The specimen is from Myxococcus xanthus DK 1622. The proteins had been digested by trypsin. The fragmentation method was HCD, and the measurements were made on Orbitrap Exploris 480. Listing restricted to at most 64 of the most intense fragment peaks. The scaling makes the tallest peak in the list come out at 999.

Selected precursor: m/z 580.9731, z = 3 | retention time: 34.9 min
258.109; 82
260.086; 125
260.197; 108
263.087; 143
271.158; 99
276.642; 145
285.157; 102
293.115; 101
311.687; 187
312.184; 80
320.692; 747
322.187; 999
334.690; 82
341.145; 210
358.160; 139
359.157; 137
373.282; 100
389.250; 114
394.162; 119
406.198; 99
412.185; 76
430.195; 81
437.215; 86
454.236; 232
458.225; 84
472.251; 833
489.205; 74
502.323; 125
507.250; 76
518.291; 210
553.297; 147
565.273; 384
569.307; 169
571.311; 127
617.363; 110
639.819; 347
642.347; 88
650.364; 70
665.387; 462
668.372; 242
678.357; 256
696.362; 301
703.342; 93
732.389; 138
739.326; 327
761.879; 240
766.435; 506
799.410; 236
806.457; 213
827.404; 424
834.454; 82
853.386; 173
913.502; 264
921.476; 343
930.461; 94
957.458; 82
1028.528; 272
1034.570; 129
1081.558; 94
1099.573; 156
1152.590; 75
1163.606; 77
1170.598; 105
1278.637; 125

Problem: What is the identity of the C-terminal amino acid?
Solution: Lysine (K)

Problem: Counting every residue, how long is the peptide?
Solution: A total of 16 residues.

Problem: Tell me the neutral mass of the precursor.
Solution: That works out to 1739.897 Da: (m/z − 1.00728) × 3.

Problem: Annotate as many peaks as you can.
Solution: y2 (260.197); y3 (373.282); y4 (502.323); y5 (665.387); y6 (766.435); y7 (913.502); y8 (1028.528); y9 (1099.573); y10 (1170.598); b6 (571.311); b7 (642.347); y9-H2O (1081.558); y10-H2O (1152.590); b5-H2O (454.236); b6-H2O (553.297); b10-H2O (957.458); internal AAD (258.109); internal DGS (260.086); internal DGSV (359.157); internal TYE (394.162); internal YEI (406.198); internal FTY (412.185)

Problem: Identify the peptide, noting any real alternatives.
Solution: VIDGSVAADFTYEIIK
Confidence in the match: almost certain
Probably co-isolated: AGTKNPVMMLDEIDKLGADFR (4+), giving y2 (322.187); y3 (437.215); b5 (472.251); y5 (565.273); b6 (569.307); b7 (668.372); y6 (678.357); b8 (799.410); y7 (806.457); y8 (921.476); y9 (1034.570); y10 (1163.606); y11 (1278.637)